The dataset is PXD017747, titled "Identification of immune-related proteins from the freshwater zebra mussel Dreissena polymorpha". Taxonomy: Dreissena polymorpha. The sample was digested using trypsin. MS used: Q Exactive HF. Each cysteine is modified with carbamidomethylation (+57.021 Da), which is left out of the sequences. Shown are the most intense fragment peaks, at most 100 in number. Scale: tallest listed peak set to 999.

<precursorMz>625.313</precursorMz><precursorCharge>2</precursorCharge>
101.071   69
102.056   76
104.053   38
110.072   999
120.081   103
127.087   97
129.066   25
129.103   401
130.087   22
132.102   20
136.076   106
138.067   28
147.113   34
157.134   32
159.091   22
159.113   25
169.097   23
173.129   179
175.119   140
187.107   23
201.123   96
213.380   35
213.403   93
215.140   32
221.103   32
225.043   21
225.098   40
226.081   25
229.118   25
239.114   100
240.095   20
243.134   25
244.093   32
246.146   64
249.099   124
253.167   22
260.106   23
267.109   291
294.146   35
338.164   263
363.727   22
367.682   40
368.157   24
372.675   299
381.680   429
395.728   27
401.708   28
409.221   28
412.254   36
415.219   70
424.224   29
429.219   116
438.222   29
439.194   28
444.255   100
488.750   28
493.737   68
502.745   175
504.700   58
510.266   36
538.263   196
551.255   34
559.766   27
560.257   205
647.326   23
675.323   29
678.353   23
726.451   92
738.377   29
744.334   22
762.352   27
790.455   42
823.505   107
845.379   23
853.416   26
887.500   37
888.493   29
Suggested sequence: HETAVHSLENL
Chance of being right: 99%
Modified residues: none
Explained intensity: 61%
From protein: Innexin (inx, A0A9D4KCZ9)
Residues: 381-391
Measured neutral mass: 1248.611 Da
Order taken from the database: H1-E2
Labelled peaks:
immonium E 102.056
immonium H 110.072
y1 132.102
int SL-CO 173.129
int SL 201.123
int LE-CO 215.140
int HS 225.098
int EN-H2O 226.081
y2-NH3 229.118
a2 239.114
int LE 243.134
int EN 244.093
y2 246.146
b2-H2O 249.099
b2 267.109
b6++ 338.164
b3 368.157
b7-H2O++ 372.675
b7++ 381.680
int TAVH 409.221
b8-H2O++ 429.219
b8++ 438.222
b4 439.194
b9-H2O++ 493.737
b9++ 502.745
a5 510.266
b5 538.263
b10-NH3++ 551.255
b10++ 559.766
a6 647.326
b6 675.323
b7 762.352